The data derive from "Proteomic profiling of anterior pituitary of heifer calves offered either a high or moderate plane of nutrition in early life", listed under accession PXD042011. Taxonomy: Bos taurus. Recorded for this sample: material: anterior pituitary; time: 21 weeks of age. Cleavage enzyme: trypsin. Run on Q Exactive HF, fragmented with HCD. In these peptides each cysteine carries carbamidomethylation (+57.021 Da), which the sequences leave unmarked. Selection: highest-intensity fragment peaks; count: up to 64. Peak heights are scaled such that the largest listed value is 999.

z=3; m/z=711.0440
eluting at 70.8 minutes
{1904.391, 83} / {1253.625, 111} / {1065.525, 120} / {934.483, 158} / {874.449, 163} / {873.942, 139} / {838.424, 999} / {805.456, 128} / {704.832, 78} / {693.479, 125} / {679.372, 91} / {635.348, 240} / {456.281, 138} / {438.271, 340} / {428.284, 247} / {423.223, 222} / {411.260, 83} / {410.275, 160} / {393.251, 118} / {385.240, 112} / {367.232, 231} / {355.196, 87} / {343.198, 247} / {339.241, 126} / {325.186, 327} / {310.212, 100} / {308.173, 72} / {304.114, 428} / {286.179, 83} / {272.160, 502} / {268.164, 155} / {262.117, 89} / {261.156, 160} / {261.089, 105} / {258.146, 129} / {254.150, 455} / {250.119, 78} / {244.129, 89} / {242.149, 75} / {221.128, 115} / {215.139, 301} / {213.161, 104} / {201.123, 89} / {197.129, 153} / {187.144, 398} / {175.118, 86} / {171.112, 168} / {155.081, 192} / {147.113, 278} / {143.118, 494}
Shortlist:
#1 GLTLAPGLSPARPAFGSDFEK, 90%
Modified residues: none | Formula: C97H151N25O29 | Error: -0.4 ppm | Explained intensity: 61% | Cleavages seen: 6 of 20 | Residues whose order the peaks leave open: G1-L2, P6-D18, F19-E20
Peak labels: 147.113 (y1) | 423.223 (y3) | 838.424 (y16^2) | 873.942 (y17^2) | 171.112 (b2) | 272.160 (b3) | 385.240 (b4) | 456.281 (b5) | 258.146 (y2-H2O) | 254.150 (b3-H2O) | 367.232 (b4-H2O) | 438.271 (b5-H2O) | 143.118 (a2) | 428.284 (a5) | 155.081 (internal-PG) | 187.144 (internal-LT-CO) | 197.129 (internal-LT-H2O) | 201.123 (internal-LS) | 215.139 (internal-LT) | 268.164 (internal-PGL) | 355.196 (internal-PGLS) | 874.449 (y17^2 13C)